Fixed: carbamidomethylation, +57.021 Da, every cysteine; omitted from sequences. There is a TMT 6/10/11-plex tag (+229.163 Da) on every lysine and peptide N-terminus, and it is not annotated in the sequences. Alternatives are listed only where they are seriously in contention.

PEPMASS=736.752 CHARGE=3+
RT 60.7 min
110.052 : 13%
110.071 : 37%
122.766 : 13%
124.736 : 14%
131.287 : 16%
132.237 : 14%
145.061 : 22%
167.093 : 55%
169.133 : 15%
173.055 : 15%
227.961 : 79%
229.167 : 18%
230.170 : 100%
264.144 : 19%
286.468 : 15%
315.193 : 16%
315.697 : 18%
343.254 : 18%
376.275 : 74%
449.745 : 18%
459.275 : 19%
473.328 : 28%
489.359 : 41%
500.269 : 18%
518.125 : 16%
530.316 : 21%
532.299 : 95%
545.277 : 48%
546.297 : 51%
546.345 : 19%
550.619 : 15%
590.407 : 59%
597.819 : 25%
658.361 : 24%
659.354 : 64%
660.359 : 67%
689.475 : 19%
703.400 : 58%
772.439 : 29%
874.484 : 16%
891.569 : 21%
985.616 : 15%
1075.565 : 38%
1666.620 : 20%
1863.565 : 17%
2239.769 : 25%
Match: GATAEITSGGVGSTTVTIK - secure
Elemental formula: C89[13C]8H168N22[15N]2O33 | Theoretical neutral mass: 2207.2415 Da | Matched intensity: 31% | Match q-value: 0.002 | Precursor neutral mass: 2207.234 Da | Order not fixed by the main ion series: G1-T3, T7-S13
Assigned peaks: 230.170 (cleaved tag), 376.275 (y1), 659.354 (b5), 590.407 (y3), 489.359 (y2), 772.439 (b6), 891.569 (y6), 530.316 (b4), 459.275 (b3), 689.475 (y4)

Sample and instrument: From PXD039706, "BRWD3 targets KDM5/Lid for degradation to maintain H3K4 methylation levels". The biological source of the sample is Drosophila melanogaster. Conditions of this sample: material: embryos; time: 18-24 h after egg laying; extract: anti-HA immunoprecipitation; mixed conditions: BRWD3-HA IP and Oregon-R control IP, 3 replicates each. Proteolysis: trypsin. The spectra come from Orbitrap Fusion, and fragmentation was by HCD.